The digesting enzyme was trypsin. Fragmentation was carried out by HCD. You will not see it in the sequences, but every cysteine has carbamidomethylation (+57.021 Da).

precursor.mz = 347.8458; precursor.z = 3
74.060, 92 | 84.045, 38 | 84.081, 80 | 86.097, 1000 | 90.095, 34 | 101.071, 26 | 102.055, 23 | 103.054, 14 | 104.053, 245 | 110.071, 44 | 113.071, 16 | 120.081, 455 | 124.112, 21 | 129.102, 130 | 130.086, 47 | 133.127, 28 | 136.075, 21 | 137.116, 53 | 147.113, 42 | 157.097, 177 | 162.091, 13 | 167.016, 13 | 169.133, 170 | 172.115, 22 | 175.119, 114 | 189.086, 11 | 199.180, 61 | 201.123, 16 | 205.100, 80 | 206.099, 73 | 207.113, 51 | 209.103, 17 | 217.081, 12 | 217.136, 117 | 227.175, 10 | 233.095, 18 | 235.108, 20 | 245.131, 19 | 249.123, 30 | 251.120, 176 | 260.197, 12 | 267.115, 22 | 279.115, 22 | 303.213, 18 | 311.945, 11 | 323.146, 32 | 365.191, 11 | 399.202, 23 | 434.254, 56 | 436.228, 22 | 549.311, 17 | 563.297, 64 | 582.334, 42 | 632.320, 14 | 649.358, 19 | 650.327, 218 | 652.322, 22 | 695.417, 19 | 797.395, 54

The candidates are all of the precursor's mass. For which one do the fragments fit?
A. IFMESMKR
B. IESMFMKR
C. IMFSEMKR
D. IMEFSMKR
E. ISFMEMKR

C
b and y ions matched: 4 for A, 3 for B, 8 for C, 6 for D and 5 for E.

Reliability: 99%
Peak identities:
84.045 E-H2O immonium
84.081 K-NH3 immonium
86.097 L/I immonium
102.055 E immonium
104.053 M immonium
120.081 F immonium
175.119 y1
189.086 SE-CO internal
207.113 FS-CO internal
217.081 SE internal
217.136 a2
235.108 FS internal
245.131 b2
251.120 MF-CO internal
279.115 MF internal
303.213 y2
399.202 y6^2
434.254 y3
563.297 y4
632.320 y5-H2O
650.327 y5
797.395 y6